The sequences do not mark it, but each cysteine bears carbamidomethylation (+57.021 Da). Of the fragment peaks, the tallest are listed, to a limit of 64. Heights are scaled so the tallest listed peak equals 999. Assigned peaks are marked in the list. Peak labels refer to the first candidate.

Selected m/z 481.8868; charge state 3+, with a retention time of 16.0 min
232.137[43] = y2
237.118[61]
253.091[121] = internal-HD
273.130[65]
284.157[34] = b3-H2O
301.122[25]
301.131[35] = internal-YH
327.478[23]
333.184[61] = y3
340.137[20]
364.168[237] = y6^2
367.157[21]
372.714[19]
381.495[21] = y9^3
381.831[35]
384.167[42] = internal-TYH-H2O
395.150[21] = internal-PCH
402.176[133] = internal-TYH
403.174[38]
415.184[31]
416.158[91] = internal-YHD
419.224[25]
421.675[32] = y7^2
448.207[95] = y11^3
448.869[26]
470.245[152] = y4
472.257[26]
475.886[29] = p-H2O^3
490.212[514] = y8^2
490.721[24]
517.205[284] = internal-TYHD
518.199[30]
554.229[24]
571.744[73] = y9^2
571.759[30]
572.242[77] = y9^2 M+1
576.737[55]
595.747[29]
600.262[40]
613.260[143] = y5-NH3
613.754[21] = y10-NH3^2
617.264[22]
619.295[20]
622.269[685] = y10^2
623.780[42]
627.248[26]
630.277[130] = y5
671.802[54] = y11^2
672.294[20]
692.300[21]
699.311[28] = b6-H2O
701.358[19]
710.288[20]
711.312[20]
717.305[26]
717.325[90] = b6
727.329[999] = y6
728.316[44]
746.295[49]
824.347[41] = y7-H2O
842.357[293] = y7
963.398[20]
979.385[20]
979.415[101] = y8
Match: TVTYHDPCHTGR (secure)
Modifications: only the fixed ones
Theoretical neutral mass: 1442.6361 Da
Mass error: +1.7 ppm
Matched intensity: 82%
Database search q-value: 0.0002
From protein: Dihydromethanophenazine:CoB--CoM heterodisulfide reductase subunit D (NEF87_004857, A0ABY6HYH4)
Neutral mass: 1442.639 Da
Order not shown by the fragments: G11-R12

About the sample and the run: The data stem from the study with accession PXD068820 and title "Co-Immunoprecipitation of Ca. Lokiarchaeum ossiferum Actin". Origin (species): Candidatus Lokiarchaeum ossiferum. Sample conditions: material: formaldehyde-crosslinked cell lysate; treatment: IgG beads (control); extract: immunoprecipitation, on-bead digest. Protease used: trypsin. The instrument in this experiment was timsTOF HT.